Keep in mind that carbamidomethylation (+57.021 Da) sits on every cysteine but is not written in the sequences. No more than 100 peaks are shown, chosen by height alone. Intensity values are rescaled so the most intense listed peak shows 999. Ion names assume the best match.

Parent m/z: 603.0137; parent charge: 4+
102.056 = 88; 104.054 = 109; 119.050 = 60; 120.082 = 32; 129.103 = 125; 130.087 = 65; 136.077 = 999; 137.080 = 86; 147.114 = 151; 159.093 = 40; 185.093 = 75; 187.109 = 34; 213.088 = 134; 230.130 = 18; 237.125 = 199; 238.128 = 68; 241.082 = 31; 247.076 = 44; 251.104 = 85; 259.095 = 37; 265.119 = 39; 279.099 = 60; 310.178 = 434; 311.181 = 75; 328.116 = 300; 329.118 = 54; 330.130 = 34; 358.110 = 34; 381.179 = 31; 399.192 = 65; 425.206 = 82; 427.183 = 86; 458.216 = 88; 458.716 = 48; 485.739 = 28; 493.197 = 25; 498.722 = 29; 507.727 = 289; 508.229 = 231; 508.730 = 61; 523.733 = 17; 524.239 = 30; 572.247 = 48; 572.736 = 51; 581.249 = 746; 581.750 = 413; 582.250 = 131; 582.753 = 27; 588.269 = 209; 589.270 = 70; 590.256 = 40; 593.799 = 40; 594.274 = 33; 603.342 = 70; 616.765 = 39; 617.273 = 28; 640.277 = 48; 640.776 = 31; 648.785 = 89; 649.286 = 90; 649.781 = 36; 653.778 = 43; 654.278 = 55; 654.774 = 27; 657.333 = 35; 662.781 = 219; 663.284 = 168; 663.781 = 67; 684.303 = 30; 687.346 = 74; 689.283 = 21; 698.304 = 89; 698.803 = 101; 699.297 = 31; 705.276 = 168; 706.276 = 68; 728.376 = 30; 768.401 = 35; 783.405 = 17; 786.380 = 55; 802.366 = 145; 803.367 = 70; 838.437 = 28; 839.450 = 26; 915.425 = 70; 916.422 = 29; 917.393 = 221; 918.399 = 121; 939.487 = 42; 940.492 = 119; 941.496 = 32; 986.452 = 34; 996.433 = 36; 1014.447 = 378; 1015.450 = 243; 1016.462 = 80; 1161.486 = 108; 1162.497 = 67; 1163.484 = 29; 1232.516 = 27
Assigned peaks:
147.114  y1
310.178  y2
425.206  y3
588.269  y4
802.366  y6
917.393  y7
1014.447  y8
507.727  y8(2+)
657.333  b5
786.380  b6
915.425  b7
458.216  b7(2+)
523.733  b8(2+)
1161.486  b9
581.249  b9(2+)
662.781  b10(2+)
698.304  b11(2+)
129.103  y1-18
130.087  y1-17
996.433  y8-18
498.722  y8-18(2+)
572.247  b9-18(2+)
572.736  b9-17(2+)
653.778  b10-18(2+)
185.093  int PD-28
213.088  int PD
241.082  int EE-18
247.076  int MD
251.104  int DY-28
259.095  int EE
279.099  int DY
328.116  int PDD
330.130  int DDV
427.183  int PDDV
493.197  int DDVY
705.276  int PDDVYD
102.056  Imm-E
104.054  Imm-M
136.077  Imm-Y
137.080  Imm-Y 13C
311.181  y2 13C
329.118  int PDD 13C
458.716  b7(2+) 13C
508.229  y8(2+) 13C
508.730  y8(2+) 13C2
581.750  b9(2+) 13C
582.250  b9(2+) 13C2
582.753  b9(2+) 13C3
589.270  y4 13C
654.278  b10-18(2+) 13C
654.774  b10-18(2+) 13C2
663.284  b10(2+) 13C
663.781  b10(2+) 13C2
698.803  b11(2+) 13C
706.276  int PDDVYD 13C
803.367  y6 13C
916.422  b7 13C
918.399  y7 13C
1015.450  y8 13C
1016.462  y8 13C2
1162.497  b9 13C
Leading candidate: KRDQEEEMDYAPDDVYDYK (confidence 0.99)
Mods: none | Chemical formula: C103H149N25O40S | Precursor error: +5.9 ppm | Backbone bonds with an ion: 13 of 18 | Taxon: Homo sapiens | Order not shown by the fragments: K1-E5, D14-V15

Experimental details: The sample comes from Homo sapiens. Peptides were produced with trypsin as the protease. The fragments were produced by HCD.